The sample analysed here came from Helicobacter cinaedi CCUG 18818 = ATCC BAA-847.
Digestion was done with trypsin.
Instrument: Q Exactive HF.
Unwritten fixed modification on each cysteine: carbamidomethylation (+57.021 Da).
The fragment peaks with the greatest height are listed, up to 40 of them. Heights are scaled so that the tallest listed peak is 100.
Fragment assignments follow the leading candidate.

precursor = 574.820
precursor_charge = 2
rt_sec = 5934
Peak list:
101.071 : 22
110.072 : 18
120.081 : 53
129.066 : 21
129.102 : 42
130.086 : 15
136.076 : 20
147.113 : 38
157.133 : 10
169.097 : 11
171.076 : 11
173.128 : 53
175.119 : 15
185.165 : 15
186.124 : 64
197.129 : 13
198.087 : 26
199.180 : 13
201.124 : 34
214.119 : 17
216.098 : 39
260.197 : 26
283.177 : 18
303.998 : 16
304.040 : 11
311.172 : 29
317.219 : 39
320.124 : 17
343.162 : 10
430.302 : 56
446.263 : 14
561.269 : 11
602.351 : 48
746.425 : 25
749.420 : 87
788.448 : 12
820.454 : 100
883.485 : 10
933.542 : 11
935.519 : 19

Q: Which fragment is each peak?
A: y1 at 147.113, y2 at 260.197, y3 at 317.219, y4 at 430.302, y6 at 602.351, y7 at 749.420, y8 at 820.454, y9 at 933.542, b2 at 129.066, b3 at 216.098, y1-18 at 129.102, y1-17 at 130.086, b3-18 at 198.087, b4-18 at 311.172, a2 at 101.071, internal SL-28 at 173.128, internal SL at 201.124, internal FGD at 320.124, internal GDIG at 343.162, immonium F at 120.081

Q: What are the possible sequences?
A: GASLAFGDIGIK
Confidence in the match: 99%

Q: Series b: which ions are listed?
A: b2 and b3.

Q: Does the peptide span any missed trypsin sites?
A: Zero missed sites.

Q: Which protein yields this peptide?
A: Large ribosomal subunit protein uL16 (rplP, A0AAI8MLR2), residues 24 to 35.

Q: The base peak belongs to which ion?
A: m/z 820.454 = y8; the last 8 residues (AFGDIGIK), charge 1+.